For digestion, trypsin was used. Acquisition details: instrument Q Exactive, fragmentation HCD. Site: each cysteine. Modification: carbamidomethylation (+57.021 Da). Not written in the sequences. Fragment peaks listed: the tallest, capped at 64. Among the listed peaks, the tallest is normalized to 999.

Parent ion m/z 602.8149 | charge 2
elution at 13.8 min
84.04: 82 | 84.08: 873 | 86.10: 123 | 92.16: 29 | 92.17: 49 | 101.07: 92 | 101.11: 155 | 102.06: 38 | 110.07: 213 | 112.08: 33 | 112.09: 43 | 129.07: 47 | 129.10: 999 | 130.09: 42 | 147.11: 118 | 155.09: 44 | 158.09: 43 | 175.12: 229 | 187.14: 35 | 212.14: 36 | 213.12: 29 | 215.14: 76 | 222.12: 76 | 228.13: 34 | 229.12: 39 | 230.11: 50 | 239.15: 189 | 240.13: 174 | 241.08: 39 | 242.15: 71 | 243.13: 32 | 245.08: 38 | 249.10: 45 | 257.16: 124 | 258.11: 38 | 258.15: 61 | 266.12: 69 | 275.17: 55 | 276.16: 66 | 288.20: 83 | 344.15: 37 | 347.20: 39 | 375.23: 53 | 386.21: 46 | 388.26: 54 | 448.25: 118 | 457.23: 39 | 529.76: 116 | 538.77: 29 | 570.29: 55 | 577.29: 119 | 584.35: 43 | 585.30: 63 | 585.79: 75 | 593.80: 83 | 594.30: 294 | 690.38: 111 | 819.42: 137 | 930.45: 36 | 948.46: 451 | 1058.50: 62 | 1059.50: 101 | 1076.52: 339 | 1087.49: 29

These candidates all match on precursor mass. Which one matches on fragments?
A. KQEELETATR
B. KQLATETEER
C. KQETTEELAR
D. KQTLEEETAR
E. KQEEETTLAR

A, sequence KQEELETATR.

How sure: confident
Matched peaks: 84.08 is imm. K-NH3, 948.46 is y_8, 1076.52 is y_9, 594.30 is precursor-NH3²⁺, 175.12 is y_1, 239.15 is b_2-H2O, 240.13 is b_2-NH3, 101.11 is a_1, 819.42 is y_7, 257.16 is b_2, 86.10 is imm. L/I, 577.29 is y_5, 448.25 is y_4, 529.76 is y_9-H2O²⁺, 690.38 is y_6, 1059.50 is y_9-NH3, 101.07 is imm. Q, 593.80 is precursor-H2O²⁺, 84.04 is imm. E-H2O, 215.14 is int(EL-CO), 1058.50 is y_9-H2O, 230.11 is int(QE-CO), 386.21 is b_3, 112.09 is imm. R-NH3, 158.09 is y_1-NH3, 347.20 is y_3, 102.06 is imm. E, 258.11 is int(QE), 930.45 is y_8-H2O, 243.13 is int(EL), 538.77 is y_9²⁺